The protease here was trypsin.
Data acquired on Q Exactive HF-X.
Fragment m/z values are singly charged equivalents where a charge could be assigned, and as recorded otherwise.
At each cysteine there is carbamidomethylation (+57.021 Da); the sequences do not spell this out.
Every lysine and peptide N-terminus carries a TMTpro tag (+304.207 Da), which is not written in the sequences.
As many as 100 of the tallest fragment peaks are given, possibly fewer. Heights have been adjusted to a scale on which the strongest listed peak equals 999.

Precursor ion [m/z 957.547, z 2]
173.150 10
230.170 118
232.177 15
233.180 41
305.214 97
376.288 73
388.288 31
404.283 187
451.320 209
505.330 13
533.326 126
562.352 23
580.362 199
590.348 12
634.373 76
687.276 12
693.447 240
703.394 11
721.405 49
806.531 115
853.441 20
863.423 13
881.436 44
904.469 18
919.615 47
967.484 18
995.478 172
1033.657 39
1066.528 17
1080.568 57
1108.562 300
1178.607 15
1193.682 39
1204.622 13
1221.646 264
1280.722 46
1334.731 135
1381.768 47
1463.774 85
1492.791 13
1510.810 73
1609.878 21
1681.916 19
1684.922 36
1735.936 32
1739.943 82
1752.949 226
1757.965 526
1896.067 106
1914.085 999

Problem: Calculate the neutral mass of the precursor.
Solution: (m/z − 1.00728) × 2 = 1913.079 Da.

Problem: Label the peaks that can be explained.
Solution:
y1+ +K	451.320
y2+ +E	580.362
y3+ +I	693.447
y4+ +I	806.531
y5+ +L	919.615
y6+ +N	1033.657
y7+ +C	1193.682
y8+ +S	1280.722
y9+ +T	1381.768
y10+ +E	1510.810
b1+ +V	404.283
b2+ +E	533.326
b3+ +T	634.373
b4+ +S	721.405
b5+ +C	881.436
b6+ +N	995.478
b7+ +L	1108.562
b8+ +I	1221.646
b9+ +I	1334.731
b10+ +E	1463.774
y2-H2O+	562.352
y10-H2O+	1492.791
b4-H2O+	703.394
b5-H2O+	863.423
b8-NH3+	1204.622
a1+	376.288
a2+	505.330
a5+	853.441
a6+	967.484
a7+	1080.568
p+	1914.085
whole tag	305.214

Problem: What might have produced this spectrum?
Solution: VETSCNLIIEK
Confidence: almost certain
Competing matches: -